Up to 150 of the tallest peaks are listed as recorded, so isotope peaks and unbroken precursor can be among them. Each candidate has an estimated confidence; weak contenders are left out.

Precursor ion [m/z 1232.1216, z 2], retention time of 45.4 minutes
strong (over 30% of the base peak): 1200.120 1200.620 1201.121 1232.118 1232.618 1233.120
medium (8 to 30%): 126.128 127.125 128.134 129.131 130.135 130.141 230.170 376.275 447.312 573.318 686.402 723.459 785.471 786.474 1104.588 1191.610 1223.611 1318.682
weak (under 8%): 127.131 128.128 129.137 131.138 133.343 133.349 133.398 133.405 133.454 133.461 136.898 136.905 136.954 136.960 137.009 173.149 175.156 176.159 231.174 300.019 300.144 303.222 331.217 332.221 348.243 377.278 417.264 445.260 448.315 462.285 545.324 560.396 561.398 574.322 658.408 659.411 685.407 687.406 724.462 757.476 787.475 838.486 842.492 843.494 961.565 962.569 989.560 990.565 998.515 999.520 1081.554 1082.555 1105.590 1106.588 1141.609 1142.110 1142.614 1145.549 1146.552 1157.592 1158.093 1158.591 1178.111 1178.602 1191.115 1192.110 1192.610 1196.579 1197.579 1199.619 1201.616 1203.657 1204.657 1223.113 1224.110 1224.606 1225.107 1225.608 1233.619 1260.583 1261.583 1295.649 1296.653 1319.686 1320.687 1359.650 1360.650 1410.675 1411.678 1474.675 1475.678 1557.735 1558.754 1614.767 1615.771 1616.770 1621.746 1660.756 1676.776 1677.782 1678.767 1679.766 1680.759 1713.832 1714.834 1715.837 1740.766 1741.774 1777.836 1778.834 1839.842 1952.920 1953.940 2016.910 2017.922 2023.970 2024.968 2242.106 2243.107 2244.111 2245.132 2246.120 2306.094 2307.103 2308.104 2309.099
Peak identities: 376.275 (y1 +K(tmt)); 447.312 (y2 +A); 560.396 (y3 +I); 723.459 (y4 +Y); 838.486 (y5 +D); 998.515 (y6 +C(cam)); 1145.549 (y7 +M(ox)); 1260.583 (y8 +D); 1359.650 (y9 +V); 1474.675 (y10 +D); 1621.746 (y11 +F); 1678.767 (y12 +G); 1777.836 (y13 +V); 331.217 (b1 +(tmt)-T); 445.260 (b2 +N); 573.318 (b3 +Q); 686.402 (b4 +I); 785.471 (b5 +V); 842.492 (b6 +G); 989.560 (b7 +F); 1104.588 (b8 +D); 1203.657 (b9 +V); 1318.682 (b10 +D); 1740.766 (b13 +M(ox)C(cam)D); 2016.910 (b15 +YI); 1081.554 (y7-CH4SO); 1196.579 (y8-CH4SO); 1295.649 (y9-CH4SO); 1410.675 (y10-CH4SO); 1557.735 (y11-CH4SO); 1614.767 (y12-CH4SO); 1660.756 (y12-H2O); 1713.832 (y13-CH4SO); 1676.776 (b13-CH4SO); 1839.842 (b14-CH4SO); 1952.920 (b15-CH4SO); 2023.970 (b16-CH4SO); 303.222 (a1); 417.264 (a2); 545.324 (a3); 658.408 (a4); 757.476 (a5); 961.565 (a7); 1200.120 (precursor-CH4SO++); 1223.113 (precursor-H2O++); 1223.611 (precursor-NH3++); 1232.118 (precursor++); 230.170 (intact tag); 126.128 (reporter); 127.125 (reporter); 127.131 (reporter); 128.128 (reporter); 128.134 (reporter); 129.131 (reporter); 129.137 (reporter); 130.135 (reporter); 130.141 (reporter); 131.138 (reporter); 231.174 (intact tag isotope); 332.221 (b1 isotope); 377.278 (y1 isotope); 448.315 (y2 isotope); 561.398 (y3 isotope); 574.322 (b3 isotope); 659.411 (a4 isotope); 687.406 (b4 isotope); 724.462 (y4 isotope); 786.474 (b5 isotope); 787.475 (b5 2nd isotope); 843.494 (b6 isotope); 962.569 (a7 isotope); 990.565 (b7 isotope); 999.520 (y6 isotope); 1082.555 (y7-CH4SO isotope); 1105.590 (b8 isotope); 1106.588 (b8 2nd isotope); 1146.552 (y7 isotope); 1197.579 (y8-CH4SO isotope); 1200.620 (precursor-CH4SO++ isotope); 1201.121 (precursor-CH4SO++ 2nd isotope); 1201.616 (precursor-CH4SO++ 3rd isotope); 1204.657 (b9 isotope); 1224.110 (precursor-NH3++ isotope); 1224.606 (precursor-NH3++ 2nd isotope); 1225.107 (precursor-NH3++ 3rd isotope); 1232.618 (precursor++ isotope); 1233.120 (precursor++ 2nd isotope); 1233.619 (precursor++ 3rd isotope); 1261.583 (y8 isotope); 1296.653 (y9-CH4SO isotope); 1319.686 (b10 isotope); 1320.687 (b10 2nd isotope); 1360.650 (y9 isotope); 1411.678 (y10-CH4SO isotope); 1475.678 (y10 isotope); 1615.771 (y12-CH4SO isotope); 1616.770 (y12-CH4SO 2nd isotope); 1677.782 (b13-CH4SO isotope); 1679.766 (y12 isotope); 1680.759 (y12 2nd isotope); 1714.834 (y13-CH4SO isotope); 1715.837 (y13-CH4SO 2nd isotope); 1741.774 (b13 isotope); 1778.834 (y13 isotope); 1953.940 (b15-CH4SO isotope); 2017.922 (b15 isotope); 2024.968 (b16-CH4SO isotope)
Potential peptides:
* (tmt)-TNQIVGFDVDM(ox)C(cam)DYIAK(tmt), secure
Modified residues: a TMT 6/10/11-plex tag on the N-terminus, oxidation on M11, carbamidomethylation on C12 and a TMT 6/10/11-plex tag on K17; Precursor mass error: +2.4 ppm; Bond coverage: 16 of 16; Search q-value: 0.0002; Source protein: Amino acid ABC transporter substrate-binding protein (DQK91_12575, A0A6P1ZHA6); Position in protein: 54-70; Protein's organism: Oceanidesulfovibrio marinus; Order taken from the database: none

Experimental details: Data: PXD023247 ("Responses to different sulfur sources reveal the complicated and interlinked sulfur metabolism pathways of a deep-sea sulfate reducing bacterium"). This one is from Oceanidesulfovibrio marinus. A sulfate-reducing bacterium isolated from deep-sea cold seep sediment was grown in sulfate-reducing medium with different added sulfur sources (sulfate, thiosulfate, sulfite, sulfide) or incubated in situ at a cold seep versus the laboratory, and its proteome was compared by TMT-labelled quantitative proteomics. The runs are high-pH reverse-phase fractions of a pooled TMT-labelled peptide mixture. The sample: run type: fraction series; strain: CS1; material: cells. enzyme=trypsin. Spectra were acquired by HCD fragmentation; the instrument was Q Exactive Plus.